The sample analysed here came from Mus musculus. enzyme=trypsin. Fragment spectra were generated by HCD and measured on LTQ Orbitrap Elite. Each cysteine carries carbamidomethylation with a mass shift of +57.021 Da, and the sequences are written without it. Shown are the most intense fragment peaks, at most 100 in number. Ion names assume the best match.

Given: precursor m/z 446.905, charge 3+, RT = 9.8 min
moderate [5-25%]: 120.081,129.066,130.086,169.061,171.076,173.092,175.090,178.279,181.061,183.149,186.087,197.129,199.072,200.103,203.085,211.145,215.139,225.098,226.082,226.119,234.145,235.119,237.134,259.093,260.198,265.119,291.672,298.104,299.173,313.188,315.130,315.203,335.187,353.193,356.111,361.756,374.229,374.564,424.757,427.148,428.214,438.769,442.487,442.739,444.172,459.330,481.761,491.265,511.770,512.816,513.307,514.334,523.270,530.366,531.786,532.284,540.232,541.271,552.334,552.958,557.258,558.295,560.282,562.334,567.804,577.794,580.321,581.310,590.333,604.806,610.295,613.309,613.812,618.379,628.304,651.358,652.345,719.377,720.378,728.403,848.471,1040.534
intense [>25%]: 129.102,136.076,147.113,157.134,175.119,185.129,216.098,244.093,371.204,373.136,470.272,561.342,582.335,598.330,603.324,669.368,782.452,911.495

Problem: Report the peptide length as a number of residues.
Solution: A total of 12 residues.

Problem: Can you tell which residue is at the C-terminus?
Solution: Lysine, written K.

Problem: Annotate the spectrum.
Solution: 147.11 y1 +K; 234.15 y2 +S; 371.20 y3 +H; 470.27 y4 +V; 598.33 y5 +Q; 669.37 y6 +A; 335.19 y6 2+; 782.45 y7 +I; 911.50 y8 +E; 1040.53 y9 +E; 577.79 y10 2+ +N; 613.31 y11 2+ +A; 185.13 b2 +LA; 299.17 b3 +N; 428.21 b4 +E; 557.26 b5 +E; 129.10 y1-H2O; 130.09 y1-NH3; 353.19 y3-H2O; 580.32 y5-H2O; 581.31 y5-NH3; 651.36 y6-H2O; 652.35 y6-NH3; 511.77 y9-H2O 2+; 540.23 b5-NH3; 157.13 a2; 313.19 IAQ internal; 315.13 ANE internal; 373.14 NEE internal; 444.17 ANEE internal; 613.81 y11 2+ M+1

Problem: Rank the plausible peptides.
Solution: {"LANEEIAQVHSK": "99%"}

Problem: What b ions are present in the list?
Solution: b2, b3, b4 and b5.

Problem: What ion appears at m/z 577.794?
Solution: Peak m/z 577.794 -> y10 2+: the last 10 residues (NEEIAQVHSK), charge 2+.